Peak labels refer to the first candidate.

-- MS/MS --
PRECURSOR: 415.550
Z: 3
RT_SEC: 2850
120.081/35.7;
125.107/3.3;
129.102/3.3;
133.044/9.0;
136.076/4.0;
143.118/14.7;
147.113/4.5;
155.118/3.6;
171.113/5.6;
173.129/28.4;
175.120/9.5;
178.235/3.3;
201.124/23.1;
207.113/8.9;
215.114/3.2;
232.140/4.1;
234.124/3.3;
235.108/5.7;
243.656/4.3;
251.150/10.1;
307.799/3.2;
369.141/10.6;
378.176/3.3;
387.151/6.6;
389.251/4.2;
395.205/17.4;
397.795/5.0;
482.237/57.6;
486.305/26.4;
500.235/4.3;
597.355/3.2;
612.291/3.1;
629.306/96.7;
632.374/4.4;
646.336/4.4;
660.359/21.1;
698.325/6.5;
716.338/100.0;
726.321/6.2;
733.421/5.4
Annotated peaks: 175.120 [y1], 389.251 [y3], 486.305 [y4], 243.656 [y4^2+], 646.336 [y5], 387.151 [b3], 500.235 [b4], 629.306 [y5-17], 369.141 [b3-18], 133.044 [imm C(cam)]
Top hit: EEQLVC[Carbamidomethyl]PITR (secure)
Molecular formula: C52H89N15O18S
Monoisotopic mass: 1243.6231 Da
Matched intensity: 31%
Bonds covered: 6 of 9
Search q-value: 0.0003
Measured neutral mass: 1243.628 Da
Stretches of unproven order: E1-Q3, I8-T9

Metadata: Peptides were generated by digestion with trypsin. How were the spectra acquired? On Orbitrap Fusion Lumos, using HCD.